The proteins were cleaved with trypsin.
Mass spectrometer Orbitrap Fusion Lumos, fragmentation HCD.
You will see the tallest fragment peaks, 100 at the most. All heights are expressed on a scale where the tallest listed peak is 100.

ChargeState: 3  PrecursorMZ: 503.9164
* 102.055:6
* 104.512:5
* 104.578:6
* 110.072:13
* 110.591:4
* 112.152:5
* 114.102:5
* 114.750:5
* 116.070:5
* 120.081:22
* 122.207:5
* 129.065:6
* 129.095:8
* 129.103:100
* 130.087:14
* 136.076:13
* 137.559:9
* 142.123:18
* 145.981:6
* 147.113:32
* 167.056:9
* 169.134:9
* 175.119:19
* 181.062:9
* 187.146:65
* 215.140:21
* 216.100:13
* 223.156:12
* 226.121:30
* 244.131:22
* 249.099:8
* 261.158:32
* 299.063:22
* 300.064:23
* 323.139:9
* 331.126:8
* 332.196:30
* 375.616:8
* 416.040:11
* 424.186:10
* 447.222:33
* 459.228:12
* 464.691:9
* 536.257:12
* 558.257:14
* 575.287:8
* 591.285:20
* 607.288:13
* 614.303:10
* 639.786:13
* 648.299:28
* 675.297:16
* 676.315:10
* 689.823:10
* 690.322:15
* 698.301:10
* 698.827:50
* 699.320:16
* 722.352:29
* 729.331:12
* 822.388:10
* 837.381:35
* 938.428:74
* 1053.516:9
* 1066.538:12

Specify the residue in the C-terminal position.
That is lysine (K).

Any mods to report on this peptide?
No modifications to list.

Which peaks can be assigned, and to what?
* 147.113 = y(1)
* 261.158 = y(2)
* 332.196 = y(3)
* 447.222 = y(4)
* 575.287 = y(5)
* 722.352 = y(6)
* 837.381 = y(7)
* 938.428 = y(8)
* 1066.538 = y(9)
* 591.285 = y(10)^2
* 648.299 = y(11)^2
* 698.827 = y(12)^2
* 215.140 = b(2)
* 129.103 = y(1)-H2O
* 130.087 = y(1)-NH3
* 244.131 = y(2)-NH3
* 558.257 = y(5)-NH3
* 639.786 = y(11)-NH3^2
* 689.823 = y(12)-H2O^2
* 690.322 = y(12)-NH3^2
* 459.228 = b(8)-H2O^2
* 187.146 = a(2)
* 216.100 = internal-TN
* 331.126 = internal-TND
* 120.081 = imm. F

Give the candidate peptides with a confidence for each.
ITNDKTDFQDANK
Match probability: 99%

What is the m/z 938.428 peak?
That peak, m/z 938.428, is y(8): the last 8 residues (TDFQDANK), charge 1+.

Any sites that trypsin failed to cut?
The sequence shows 1: after K5.

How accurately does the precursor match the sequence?
Since the calculated m/z is 503.9108, the error works out to +11.0 ppm.

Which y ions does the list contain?
y1, y2, y3, y4, y5, y6, y7, y8, y9, y10, y11 and y12.